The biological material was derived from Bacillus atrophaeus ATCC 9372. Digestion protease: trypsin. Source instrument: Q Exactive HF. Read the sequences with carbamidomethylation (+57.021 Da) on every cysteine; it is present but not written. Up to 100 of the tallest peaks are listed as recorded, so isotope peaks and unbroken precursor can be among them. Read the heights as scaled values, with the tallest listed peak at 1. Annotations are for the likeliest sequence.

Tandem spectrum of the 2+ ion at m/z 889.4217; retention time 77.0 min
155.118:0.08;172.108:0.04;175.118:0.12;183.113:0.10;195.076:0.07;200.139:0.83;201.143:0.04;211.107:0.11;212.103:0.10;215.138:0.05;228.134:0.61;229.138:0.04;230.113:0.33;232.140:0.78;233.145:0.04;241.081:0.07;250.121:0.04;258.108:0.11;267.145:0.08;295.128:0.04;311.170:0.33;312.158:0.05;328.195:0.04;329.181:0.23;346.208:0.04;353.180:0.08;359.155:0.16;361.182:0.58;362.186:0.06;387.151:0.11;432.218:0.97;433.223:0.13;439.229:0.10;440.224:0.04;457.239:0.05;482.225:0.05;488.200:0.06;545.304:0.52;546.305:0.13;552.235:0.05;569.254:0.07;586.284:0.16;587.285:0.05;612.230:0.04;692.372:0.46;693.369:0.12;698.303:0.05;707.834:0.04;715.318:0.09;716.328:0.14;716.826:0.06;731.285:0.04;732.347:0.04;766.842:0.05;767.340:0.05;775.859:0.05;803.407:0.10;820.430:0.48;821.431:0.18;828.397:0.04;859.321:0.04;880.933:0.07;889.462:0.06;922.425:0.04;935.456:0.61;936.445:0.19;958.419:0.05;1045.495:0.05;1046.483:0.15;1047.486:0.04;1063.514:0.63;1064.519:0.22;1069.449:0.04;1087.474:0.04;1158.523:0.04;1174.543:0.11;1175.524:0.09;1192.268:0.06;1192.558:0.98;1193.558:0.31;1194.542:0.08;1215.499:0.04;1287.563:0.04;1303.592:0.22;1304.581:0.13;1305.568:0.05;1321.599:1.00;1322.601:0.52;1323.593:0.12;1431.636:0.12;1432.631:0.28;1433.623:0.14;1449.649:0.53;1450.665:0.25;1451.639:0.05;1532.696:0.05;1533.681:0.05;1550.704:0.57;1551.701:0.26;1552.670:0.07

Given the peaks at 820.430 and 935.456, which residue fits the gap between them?
gap=115.026; residue=aspartate (D); residue mass=115.027

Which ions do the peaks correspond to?
- 175.118: y1
- 232.140: y2
- 361.182: y3
- 432.218: y4
- 545.304: y5
- 692.372: y6
- 820.430: y7
- 935.456: y8
- 1063.514: y9
- 1192.558: y10
- 1321.599: y11
- 1449.649: y12
- 1550.704: y13
- 775.859: y13^2+
- 228.134: b2
- 329.181: b3
- 457.239: b4
- 586.284: b5
- 715.318: b6
- 803.407: y7-NH3
- 1045.495: y9-H2O
- 1046.483: y9-NH3
- 1174.543: y10-H2O
- 1175.524: y10-NH3
- 1303.592: y11-H2O
- 1431.636: y12-H2O
- 1432.631: y12-NH3
- 716.328: y12-H2O^2+
- 1532.696: y13-H2O
- 1533.681: y13-NH3
- 767.340: y13-NH3^2+
- 211.107: b2-NH3
- 311.170: b3-H2O
- 312.158: b3-NH3
- 439.229: b4-H2O
- 569.254: b5-NH3
- 698.303: b6-NH3
- 1069.449: b9-NH3
- 200.139: a2
- 212.103: TQ-H2O internal
- 215.138: LT internal
- 230.113: TQ internal
- 258.108: QE internal
- 359.155: TQE internal
- 387.151: QEE internal
- 488.200: TQEE internal
- 201.143: a2 isotope
- 229.138: b2 isotope
- 233.145: y2 isotope
- 362.186: y3 isotope
- 433.223: y4 isotope
- 546.305: y5 isotope
- 587.285: b5 isotope
- 716.826: y12-H2O^2+ isotope
- 821.431: y7 isotope
- 1047.486: y9-NH3 isotope
- 1064.519: y9 isotope
- 1193.558: y10 isotope
- 1322.601: y11 isotope
- 1323.593: y11 2nd isotope
- 1433.623: y12-NH3 isotope
- 1450.665: y12 isotope
- 1551.701: y13 isotope

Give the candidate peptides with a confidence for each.
NLTQEEQDQFLAEGR (almost certain)